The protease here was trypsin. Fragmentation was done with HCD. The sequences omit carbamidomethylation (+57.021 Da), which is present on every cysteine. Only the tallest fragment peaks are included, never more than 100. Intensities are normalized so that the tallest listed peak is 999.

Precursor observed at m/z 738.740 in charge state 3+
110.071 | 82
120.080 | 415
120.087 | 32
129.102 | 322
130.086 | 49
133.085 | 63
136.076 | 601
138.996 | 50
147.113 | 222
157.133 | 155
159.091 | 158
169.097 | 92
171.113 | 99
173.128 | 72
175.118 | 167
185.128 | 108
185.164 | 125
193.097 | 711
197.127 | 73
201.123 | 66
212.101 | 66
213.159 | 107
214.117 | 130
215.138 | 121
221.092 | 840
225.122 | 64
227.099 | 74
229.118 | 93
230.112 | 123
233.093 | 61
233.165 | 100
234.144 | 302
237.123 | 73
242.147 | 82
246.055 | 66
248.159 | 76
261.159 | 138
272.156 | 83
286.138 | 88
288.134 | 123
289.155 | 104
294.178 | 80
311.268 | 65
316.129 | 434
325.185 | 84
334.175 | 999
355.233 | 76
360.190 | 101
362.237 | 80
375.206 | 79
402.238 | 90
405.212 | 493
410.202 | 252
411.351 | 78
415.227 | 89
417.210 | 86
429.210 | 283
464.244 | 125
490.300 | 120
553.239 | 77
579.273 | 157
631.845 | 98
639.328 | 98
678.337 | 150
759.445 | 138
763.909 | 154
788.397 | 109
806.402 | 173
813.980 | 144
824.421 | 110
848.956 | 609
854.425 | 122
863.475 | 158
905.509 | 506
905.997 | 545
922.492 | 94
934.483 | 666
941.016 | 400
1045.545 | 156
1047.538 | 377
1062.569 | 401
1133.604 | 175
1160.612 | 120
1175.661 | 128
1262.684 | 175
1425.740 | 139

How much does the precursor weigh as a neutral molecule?
2213.198 Da, obtained as 3 × (m/z − 1.00728).

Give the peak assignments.
147.11: y1+ +K
234.14: y2+ +S
362.24: y3+ +K
863.48: y8+
1062.57: y10+ +QA
1175.66: y11+ +L
1262.68: y12+ +S
631.85: y12++
1425.74: y13+ +Y
763.91: y14++ +T
848.96: y16++ +GL
905.51: y17++ +L
941.02: y18++ +A
221.09: b2+ +GY
334.18: b3+ +L
405.21: b4+ +A
129.10: y1-H2O+
130.09: y1-NH3+
1045.55: y10-NH3+
193.10: a2+
157.13: internal-LA-CO
171.11: internal-LG
173.13: internal-SL-CO
185.13: internal-LA
197.13: internal-LT-H2O
201.12: internal-SL
215.14: internal-LT
242.15: internal-LQ
355.23: internal-LALG
136.08: immonium Y

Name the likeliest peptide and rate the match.
GYLALGLTYSLQATDATLKSK
Posterior probability: 99%

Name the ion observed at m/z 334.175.
m/z 334.175, ion b3+, the first 3 residues (GYL), charge 1+.

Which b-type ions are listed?
b2, b3 and b4.

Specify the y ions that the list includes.
y1, y2, y3, y8, y10, y11, y12, y13, y14, y16, y17 and y18.

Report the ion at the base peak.
For m/z 334.175, the assignment is b3+: the first 3 residues (GYL), charge 1+.